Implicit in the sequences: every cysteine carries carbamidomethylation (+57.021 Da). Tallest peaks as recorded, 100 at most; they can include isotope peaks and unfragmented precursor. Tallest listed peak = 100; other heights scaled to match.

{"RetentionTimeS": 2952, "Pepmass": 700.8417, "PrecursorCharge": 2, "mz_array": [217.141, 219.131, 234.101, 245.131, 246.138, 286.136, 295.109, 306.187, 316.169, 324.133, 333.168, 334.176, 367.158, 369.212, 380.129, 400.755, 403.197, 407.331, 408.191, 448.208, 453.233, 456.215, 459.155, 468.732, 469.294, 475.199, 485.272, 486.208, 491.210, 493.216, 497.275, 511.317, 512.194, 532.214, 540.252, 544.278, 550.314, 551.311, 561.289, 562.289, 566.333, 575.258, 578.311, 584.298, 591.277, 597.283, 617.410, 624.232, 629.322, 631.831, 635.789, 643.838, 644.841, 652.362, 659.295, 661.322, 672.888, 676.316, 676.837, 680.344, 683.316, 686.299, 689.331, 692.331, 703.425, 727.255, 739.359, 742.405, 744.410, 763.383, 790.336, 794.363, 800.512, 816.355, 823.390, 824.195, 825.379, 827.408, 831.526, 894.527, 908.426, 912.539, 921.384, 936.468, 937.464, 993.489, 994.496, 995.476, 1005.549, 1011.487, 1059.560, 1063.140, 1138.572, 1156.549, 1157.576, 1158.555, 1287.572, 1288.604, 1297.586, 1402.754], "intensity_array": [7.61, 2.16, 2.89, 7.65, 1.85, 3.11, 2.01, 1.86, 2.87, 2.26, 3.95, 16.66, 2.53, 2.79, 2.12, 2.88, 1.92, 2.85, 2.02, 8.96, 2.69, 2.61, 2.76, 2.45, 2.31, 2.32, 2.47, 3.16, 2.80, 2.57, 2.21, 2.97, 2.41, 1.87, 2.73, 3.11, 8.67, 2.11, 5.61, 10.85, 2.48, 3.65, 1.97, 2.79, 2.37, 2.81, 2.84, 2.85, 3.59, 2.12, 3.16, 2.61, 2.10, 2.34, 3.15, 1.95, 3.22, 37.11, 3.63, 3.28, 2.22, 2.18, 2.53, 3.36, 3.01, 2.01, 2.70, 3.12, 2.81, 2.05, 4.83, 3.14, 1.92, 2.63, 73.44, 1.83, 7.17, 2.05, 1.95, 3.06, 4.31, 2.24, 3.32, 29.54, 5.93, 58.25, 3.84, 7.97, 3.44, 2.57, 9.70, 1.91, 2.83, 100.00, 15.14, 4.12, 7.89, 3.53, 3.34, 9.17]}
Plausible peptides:
* LMYGLFDLDEGK, 99%
Calculated monoisotopic mass: 1399.6694 Da
Precursor error: -0.4 ppm
Explained intensity: 59%
Bonds covered: 8 of 11
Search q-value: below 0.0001
Explained peaks:
- a2, 217.141
- b2, 245.131
- internal-MY, 295.109
- internal-YGL, 334.176
- y7-H2O²⁺, 403.197
- b3, 408.191
- y4, 448.208
- y8²⁺, 468.732
- y5, 561.289
- b5, 578.311
- y11-NH3²⁺, 635.789
- y6-NH3, 659.295
- y6, 676.316
- parent-NH3²⁺, 692.331
- y7, 823.390
- y8, 936.468
- y8 isotope, 937.464
- y9, 993.489
- y9 isotope, 994.496
- y10, 1156.549
- y11, 1287.572

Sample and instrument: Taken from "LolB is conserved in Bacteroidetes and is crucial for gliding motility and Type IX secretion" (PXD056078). Sample source (organism): Flavobacterium johnsoniae. Proteins were cut into peptides with trypsin. Spectrometer: timsTOF Pro.